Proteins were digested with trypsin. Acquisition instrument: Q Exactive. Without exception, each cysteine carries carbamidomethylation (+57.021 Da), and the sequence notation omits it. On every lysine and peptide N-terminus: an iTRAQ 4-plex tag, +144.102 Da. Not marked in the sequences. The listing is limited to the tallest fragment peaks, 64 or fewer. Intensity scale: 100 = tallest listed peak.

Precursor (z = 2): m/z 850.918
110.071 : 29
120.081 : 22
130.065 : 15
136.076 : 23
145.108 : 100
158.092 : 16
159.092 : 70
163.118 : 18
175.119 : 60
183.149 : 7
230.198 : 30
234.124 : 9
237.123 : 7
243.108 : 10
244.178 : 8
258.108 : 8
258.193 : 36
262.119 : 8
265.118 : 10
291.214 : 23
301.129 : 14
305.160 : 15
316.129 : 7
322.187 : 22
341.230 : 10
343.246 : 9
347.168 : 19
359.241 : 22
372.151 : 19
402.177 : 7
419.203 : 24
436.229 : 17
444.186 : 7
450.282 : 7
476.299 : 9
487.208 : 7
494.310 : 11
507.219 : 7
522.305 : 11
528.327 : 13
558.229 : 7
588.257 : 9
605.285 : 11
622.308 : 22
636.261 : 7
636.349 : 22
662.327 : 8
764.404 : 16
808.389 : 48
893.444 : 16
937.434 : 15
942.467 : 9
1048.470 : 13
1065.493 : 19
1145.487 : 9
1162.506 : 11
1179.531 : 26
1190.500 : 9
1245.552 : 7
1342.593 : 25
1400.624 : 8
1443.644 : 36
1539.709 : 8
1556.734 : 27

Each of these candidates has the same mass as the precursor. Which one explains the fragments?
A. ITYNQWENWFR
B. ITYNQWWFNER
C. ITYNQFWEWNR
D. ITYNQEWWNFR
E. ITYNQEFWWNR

D
Match counts for b and y ions: 13 for A, 11 for B, 11 for C, 16 for D and 13 for E.

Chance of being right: 99%
Ion assignments: imm F = 120.081 | imm Y = 136.076 | tag ion = 145.108 | y1-NH3 = 158.092 | imm W = 159.092 | y1 = 175.119 | a1 = 230.198 | int(NF-CO) = 234.124 | int(TY-CO) = 237.123 | int(NQ) = 243.108 | int(QE) = 258.108 | b1 = 258.193 | int(NF) = 262.119 | int(TY) = 265.118 | int(WN) = 301.129 | y2-NH3 = 305.160 | int(EW) = 316.129 | y2 = 322.187 | b2-H2O = 341.230 | b2 = 359.241 | int(NQE) = 372.151 | y3-NH3 = 419.203 | y3 = 436.229 | int(QEW) = 444.186 | int(WWN) = 487.208 | a3 = 494.310 | int(TYNQ) = 507.219 | b3 = 522.305 | int(NQEW) = 558.229 | y4-NH3 = 605.285 | y4 = 622.308 | b4 = 636.349 | b5 = 764.404 | y5 = 808.389 | b6 = 893.444 | y6 = 937.434 | y7-NH3 = 1048.470 | y7 = 1065.493 | y8-NH3 = 1162.506 | y8 = 1179.531 | y9 = 1342.593 | y10 = 1443.644